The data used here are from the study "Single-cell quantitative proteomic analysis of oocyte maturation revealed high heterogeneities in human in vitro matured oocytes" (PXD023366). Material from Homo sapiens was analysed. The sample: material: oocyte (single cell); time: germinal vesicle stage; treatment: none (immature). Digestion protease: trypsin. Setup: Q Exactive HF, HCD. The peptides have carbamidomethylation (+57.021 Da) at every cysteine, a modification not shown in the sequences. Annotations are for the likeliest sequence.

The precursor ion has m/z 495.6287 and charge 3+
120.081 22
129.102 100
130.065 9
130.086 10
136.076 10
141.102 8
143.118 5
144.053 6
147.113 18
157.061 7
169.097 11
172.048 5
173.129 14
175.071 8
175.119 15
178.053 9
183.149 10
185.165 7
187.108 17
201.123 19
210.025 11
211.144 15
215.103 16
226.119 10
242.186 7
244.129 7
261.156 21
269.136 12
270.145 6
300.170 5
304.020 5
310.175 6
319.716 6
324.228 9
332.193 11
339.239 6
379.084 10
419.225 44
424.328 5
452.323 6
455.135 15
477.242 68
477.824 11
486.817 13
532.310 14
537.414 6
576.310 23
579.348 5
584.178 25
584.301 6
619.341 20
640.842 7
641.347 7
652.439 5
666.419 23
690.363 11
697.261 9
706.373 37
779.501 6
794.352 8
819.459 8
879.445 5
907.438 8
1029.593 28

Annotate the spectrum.
y1 +K (147.113); y2 +N (261.156); y3 +A (332.193); y4 +S (419.225); y5 +L (532.310); y6 +S (619.341); y6^2 (310.175); y7 +S (706.373); y8 +L (819.459); y10 +PL (1029.593); y11^2 +K (579.348); b2 +VD (215.103); b6 (666.419); b7 +L (779.501); y1-H2O (129.102); y1-NH3 (130.086); y2-NH3 (244.129); a2 (187.108); int. PLL (324.228); int. LKP (339.239); int. LKPL (452.323)

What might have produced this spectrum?
VDLKPLLSSLSANK
Estimated probability: 99%
Also possible: none

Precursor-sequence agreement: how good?
The calculated m/z is 495.6276, so the error is +2.2 ppm.

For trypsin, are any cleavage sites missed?
No site was missed.

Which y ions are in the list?
y1, y2, y3, y4, y5, y6, y7, y8, y10 and y11.